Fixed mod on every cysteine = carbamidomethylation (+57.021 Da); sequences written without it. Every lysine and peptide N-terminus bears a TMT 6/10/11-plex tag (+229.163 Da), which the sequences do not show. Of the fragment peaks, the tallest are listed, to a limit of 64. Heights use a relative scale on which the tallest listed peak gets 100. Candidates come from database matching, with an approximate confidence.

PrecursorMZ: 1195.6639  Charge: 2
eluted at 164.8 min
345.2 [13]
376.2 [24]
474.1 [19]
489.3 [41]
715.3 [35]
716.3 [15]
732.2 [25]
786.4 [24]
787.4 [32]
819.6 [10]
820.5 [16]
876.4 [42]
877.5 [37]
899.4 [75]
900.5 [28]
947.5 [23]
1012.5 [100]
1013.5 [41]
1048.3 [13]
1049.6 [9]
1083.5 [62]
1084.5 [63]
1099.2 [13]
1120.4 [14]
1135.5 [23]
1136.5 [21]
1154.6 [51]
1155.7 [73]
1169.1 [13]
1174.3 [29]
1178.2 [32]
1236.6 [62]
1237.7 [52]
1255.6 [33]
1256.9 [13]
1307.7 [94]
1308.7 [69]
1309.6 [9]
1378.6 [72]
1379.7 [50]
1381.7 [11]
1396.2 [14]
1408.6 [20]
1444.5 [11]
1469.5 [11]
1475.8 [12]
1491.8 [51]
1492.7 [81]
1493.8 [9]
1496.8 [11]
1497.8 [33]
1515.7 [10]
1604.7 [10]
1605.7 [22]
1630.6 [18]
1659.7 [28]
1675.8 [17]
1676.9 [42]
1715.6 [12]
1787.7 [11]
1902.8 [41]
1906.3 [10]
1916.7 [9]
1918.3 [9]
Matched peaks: y1 (376.2), y2 (489.3), y6 (876.4), y7 (947.5), y9 (1135.5), y10 (1236.6), y11 (1307.7), y12 (1378.6), y13 (1491.8), y14 (1604.7), y15 (1675.8), b1 (345.2), b2 (474.1), b4 (715.3), b5 (786.4), b6 (899.4), b7 (1012.5), b8 (1083.5), b9 (1154.6), b10 (1255.6), b13-18 (1496.8), b4 isotope (716.3), b6 isotope (900.5), b7 isotope (1013.5), y10 isotope (1237.7), y11 isotope (1308.7), y12 isotope (1379.7)
Assignment: DELQALLAATSTAGSQDIK, probability 99%
Calculated monoisotopic mass: 2389.3106 Da | Intensity explained: 58% | Bond coverage: 13 of 18 | Source protein: Alpha-1-syntrophin (SNTA1, Q13424) | Protein's organism: Homo sapiens | Neutral mass: 2389.313 Da | Residues whose order the peaks leave open: L3-Q4, S11-T12, G14-D17

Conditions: Sample organism: Homo sapiens. Digest: trypsin. Fragmentation by CID; spectra measured on Orbitrap Fusion. Low-resolution MS/MS; allow 0.5 m/z on fragment masses.